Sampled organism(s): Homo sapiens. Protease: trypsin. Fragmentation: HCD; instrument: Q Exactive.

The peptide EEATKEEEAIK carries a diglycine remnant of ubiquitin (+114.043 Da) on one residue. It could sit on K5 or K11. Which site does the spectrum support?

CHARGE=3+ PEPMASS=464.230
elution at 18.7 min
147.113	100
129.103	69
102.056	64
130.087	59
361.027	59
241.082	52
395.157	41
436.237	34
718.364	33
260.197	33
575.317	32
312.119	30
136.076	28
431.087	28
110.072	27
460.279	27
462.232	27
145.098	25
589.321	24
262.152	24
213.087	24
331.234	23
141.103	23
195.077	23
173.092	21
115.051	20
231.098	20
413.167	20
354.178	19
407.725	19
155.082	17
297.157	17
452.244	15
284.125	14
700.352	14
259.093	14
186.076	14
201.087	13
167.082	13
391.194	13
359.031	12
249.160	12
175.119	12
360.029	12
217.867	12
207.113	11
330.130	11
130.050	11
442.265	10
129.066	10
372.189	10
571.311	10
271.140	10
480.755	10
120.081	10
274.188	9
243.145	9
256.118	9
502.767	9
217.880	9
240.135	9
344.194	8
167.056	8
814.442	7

Supporting ion data: y1 at 147.113, y2 at 260.197 and y6 at 718.364. Fit: K5, not K11. The position is K5, as in EEATK(gg)EEEAIK.

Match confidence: confident, 99%
Annotated peaks:
147.113: y1
260.197: y2
331.234: y3
460.279: y4
589.321: y5
718.364: y6
480.755: y7 2+
259.093: b2
330.130: b3
129.103: y1-H2O
130.087: y1-NH3
442.265: y4-H2O
571.311: y5-H2O
700.352: y6-H2O
241.082: b2-H2O
312.119: b3-H2O
413.167: b4-H2O
102.056: a1
231.098: a2